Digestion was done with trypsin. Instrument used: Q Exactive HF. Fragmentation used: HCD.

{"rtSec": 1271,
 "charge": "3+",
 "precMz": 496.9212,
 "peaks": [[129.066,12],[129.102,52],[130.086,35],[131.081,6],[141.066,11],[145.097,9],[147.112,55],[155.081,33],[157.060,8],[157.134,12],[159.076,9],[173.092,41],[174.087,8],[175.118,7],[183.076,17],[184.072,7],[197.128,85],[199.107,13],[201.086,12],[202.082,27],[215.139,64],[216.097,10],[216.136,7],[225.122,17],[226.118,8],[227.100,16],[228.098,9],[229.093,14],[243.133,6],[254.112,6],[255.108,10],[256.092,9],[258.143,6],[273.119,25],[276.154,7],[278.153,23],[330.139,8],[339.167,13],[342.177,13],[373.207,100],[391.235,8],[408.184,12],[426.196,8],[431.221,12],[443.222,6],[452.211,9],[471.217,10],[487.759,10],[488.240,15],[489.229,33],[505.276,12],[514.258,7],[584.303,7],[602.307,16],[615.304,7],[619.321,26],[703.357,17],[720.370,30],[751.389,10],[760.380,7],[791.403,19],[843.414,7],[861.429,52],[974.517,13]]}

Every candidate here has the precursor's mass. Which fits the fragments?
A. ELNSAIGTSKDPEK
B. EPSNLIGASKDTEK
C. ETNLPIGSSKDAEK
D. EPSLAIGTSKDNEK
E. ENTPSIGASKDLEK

A

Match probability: 0.99
Interpreted peaks:
y1-H2O	129.102
y1-NH3	130.086
y1	147.112
a2	215.139
b2-H2O	225.122
b2	243.133
int. NSA-H2O	255.108
y2-H2O	258.143
int. NSA	273.119
y2	276.154
b3-H2O	339.167
y3	373.207
b4-H2O	426.196
y8++	431.221
y9++	487.759
y4	488.240
y12-NH3++	615.304
y6	703.357
y8-H2O	843.414
y8	861.429
y9	974.517